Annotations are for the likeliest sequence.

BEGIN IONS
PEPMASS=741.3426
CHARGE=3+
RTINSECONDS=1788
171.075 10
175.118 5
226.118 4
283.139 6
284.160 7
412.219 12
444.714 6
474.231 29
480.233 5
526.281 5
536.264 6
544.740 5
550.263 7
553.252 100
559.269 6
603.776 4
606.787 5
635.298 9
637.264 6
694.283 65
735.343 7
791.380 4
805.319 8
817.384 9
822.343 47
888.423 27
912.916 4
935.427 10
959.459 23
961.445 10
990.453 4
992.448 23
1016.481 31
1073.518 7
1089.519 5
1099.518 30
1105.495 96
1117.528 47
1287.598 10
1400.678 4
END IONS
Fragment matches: -
First choice: none found
Neutral mass: 2221.006 Da

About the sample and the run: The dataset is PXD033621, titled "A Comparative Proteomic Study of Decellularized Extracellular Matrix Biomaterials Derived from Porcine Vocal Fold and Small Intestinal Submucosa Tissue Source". The origin of the sample is Sus scrofa. Conditions of this sample: material: small intestinal submucosa; treatment: decellularized (commercial). The enzyme used for digestion was trypsin. Spectra were acquired on Orbitrap Fusion.